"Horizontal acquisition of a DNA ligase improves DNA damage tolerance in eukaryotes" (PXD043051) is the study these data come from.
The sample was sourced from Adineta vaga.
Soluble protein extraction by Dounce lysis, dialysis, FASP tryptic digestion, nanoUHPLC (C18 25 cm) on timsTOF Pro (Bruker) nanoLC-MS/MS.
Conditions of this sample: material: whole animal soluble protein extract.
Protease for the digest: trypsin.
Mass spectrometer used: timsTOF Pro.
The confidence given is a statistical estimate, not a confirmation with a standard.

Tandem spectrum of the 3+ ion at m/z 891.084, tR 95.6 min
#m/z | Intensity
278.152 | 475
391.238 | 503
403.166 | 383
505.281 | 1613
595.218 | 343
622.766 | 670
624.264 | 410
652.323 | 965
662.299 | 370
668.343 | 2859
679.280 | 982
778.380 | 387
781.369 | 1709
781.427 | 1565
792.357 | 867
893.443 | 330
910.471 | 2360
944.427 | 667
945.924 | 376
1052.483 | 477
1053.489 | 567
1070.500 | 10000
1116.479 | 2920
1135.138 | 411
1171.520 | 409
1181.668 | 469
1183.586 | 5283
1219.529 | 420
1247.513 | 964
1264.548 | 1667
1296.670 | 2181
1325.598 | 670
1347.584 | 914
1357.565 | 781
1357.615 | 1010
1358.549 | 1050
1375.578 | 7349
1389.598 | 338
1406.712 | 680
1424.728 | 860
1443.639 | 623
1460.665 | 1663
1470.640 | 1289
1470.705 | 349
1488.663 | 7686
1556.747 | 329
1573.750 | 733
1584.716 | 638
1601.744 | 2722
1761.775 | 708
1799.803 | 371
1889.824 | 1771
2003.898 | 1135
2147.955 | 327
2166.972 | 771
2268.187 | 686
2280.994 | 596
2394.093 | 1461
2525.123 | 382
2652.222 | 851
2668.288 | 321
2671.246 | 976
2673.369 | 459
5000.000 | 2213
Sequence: MVHNGIEYGDMQLIC(cam)EIYNIMK 0.99
Calculated mass: 2670.2314 Da | Measured neutral mass: 2670.230 Da | Order not fixed by the main ion series: M1-I6, G9-D10
Matched peaks: y2 at 278.152 | y3 at 391.238 | y4 at 505.281 | y5 at 668.343 | y6 at 781.427 | y7 at 910.471 | y8 at 1070.500 | y9 at 1183.586 | y10 at 1296.670 | y11 at 1424.728 | b6 at 652.323 | b7 at 781.369 | b8 at 944.427 | b10 at 1116.479 | b11 at 1247.513 | b11++ at 624.264 | b12 at 1375.578 | b13 at 1488.663 | b14 at 1601.744 | b15 at 1761.775 | b17 at 2003.898 | b18 at 2166.972 | b19 at 2280.994 | b20 at 2394.093 | b21 at 2525.123 | y7-NH3 at 893.443 | y8-H2O at 1052.483 | y11-H2O at 1406.712 | b12-H2O at 1357.565 | b12-NH3 at 1358.549 | b12-H2O++ at 679.280 | b13-H2O at 1470.640 | b14-NH3 at 1584.716 | a11 at 1219.529 | a12 at 1347.584 | a13 at 1460.665 | a14 at 1573.750 | prec at 2671.246 | int IC(cam)E at 403.166 | y8-H2O isotope at 1053.489